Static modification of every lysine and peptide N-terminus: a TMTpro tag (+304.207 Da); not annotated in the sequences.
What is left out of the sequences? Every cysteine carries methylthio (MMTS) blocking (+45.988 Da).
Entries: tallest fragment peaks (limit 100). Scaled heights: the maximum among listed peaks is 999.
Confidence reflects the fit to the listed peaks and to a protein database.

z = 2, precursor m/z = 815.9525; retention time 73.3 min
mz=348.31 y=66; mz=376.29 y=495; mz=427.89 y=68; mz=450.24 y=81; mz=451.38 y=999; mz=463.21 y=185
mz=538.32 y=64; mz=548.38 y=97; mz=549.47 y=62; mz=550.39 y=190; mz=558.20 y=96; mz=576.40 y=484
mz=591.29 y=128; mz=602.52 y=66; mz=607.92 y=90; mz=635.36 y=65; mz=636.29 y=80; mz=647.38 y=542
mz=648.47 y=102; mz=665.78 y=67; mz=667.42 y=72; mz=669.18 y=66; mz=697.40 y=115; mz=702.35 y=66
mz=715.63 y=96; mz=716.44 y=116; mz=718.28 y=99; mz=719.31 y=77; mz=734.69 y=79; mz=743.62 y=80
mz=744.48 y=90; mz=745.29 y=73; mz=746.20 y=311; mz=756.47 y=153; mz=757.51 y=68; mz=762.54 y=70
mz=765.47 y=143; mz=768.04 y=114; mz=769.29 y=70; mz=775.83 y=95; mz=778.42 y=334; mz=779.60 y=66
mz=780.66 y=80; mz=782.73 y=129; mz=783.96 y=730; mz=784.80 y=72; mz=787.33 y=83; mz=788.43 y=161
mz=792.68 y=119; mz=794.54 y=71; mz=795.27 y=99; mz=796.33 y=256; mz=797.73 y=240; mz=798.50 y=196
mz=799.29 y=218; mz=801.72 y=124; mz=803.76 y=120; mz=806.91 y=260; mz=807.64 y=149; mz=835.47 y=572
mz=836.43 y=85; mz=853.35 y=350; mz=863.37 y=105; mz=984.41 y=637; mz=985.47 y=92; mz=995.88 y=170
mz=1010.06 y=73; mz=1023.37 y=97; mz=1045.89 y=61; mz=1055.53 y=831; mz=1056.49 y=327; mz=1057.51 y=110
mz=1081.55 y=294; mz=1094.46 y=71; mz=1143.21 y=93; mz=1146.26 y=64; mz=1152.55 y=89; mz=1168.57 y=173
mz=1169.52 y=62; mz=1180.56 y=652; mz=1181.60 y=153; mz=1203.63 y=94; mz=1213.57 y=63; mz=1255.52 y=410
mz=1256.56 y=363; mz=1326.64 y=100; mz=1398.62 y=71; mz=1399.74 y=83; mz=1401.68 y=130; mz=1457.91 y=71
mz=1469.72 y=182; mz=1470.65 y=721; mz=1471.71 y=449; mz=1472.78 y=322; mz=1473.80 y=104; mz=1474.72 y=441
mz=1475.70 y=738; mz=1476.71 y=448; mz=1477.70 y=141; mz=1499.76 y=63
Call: ASLACGPMVK [secure]
Modified residues: only the fixed ones
Precursor mass error: +0.2 ppm
Matched intensity: 46%
Backbone bonds with an ion: 8 of 9
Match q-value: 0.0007
Protein: Cytoplasmic dynein 1 heavy chain 1 (DYNC1H1, Q14204)
Location: 3385-3394
Protein's organism: Homo sapiens
Neutral mass: 1629.890 Da
Residues whose order the peaks leave open: P7-M8
Labelled peaks: 348.31: a_1, 376.29: b_1, 451.38: y_1, 463.21: b_2, 548.38: a_3, 550.39: y_2, 576.40: b_3, 647.38: b_4, 648.47: b_4 13C, 778.42: y_4, 779.60: y_4 13C, 796.33: b_5, 806.91: prec-H2O++, 835.47: y_5, 836.43: y_5 13C, 853.35: b_6, 984.41: y_6, 985.47: y_6 13C, 1055.53: y_7, 1056.49: y_7 13C, 1081.55: b_8, 1152.55: a_9, 1168.57: y_8, 1169.52: y_8 13C, 1180.56: b_9, 1181.60: b_9 13C, 1255.52: y_9, 1256.56: y_9 13C

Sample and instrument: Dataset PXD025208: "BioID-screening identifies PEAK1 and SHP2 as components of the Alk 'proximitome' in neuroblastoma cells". Organism(s): Homo sapiens. Sample details: strain: neuroblastoma cell line expressing inducible ALK-BirA*; material: cells; extract: streptavidin pull-down of biotinylated proteins. Digested with trypsin. These are CID spectra acquired on Orbitrap Fusion Lumos. Fragment tolerance: 0.5 m/z.